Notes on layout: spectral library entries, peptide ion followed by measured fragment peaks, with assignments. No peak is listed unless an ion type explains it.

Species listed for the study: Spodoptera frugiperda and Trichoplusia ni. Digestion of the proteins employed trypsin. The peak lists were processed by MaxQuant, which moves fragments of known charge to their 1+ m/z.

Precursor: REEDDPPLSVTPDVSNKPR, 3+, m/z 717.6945
175.119 2 y1
213.088 2 int. DP
272.172 2 y2
371.654 12 b6++
420.183 9 b7++
520.238 2 b9++
530.218 5 b4
601.339 6 y5
620.298 4 b11++
645.248 53 b5
700.407 14 y6
742.303 25 b6
815.438 6 y7
912.491 100 y8
952.443 6 b8
1013.541 27 y9
1021.464 19 b9-H2O
1039.483 15 b9
1110.538 2 a10
1112.609 8 y10
1138.540 6 b10
1199.637 7 y11
1239.587 8 b11
Est. probability: 0.99